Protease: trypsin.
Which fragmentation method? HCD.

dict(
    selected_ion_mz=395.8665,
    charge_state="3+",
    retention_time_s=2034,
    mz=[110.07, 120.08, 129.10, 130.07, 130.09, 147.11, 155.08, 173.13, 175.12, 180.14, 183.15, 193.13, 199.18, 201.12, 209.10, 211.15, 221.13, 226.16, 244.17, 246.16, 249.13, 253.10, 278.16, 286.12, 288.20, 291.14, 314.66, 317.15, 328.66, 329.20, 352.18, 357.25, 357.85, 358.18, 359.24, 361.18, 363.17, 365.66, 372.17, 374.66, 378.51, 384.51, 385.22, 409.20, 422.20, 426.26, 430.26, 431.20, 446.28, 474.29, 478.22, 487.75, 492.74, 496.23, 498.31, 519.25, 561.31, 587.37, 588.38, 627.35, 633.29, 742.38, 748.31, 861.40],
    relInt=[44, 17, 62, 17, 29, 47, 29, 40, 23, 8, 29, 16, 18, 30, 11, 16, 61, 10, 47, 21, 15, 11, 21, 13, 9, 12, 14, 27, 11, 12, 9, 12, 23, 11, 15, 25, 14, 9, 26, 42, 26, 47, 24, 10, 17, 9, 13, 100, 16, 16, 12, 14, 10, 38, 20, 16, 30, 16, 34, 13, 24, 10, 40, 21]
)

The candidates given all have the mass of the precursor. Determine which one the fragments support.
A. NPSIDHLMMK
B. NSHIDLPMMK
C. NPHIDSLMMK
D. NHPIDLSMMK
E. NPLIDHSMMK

E
Matches among the b and y ions: 4 for A, 3 for B, 4 for C, 4 for D and 11 for E.

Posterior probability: 0.99
Explained peaks: 431.20 (y7(2+)), 129.10 (y1-18), 147.11 (y1), 110.07 (imm(H)), 374.66 (y6(2+)), 748.31 (y6), 496.23 (y4), 130.09 (y1-17), 317.15 (y5(2+)), 633.29 (y5), 357.85 (y9(3+)), 278.16 (y2), 861.40 (y7), 422.20 (y7-18(2+)), 487.75 (y8(2+)), 478.22 (y4-18), 409.20 (y3), 365.66 (y6-18(2+))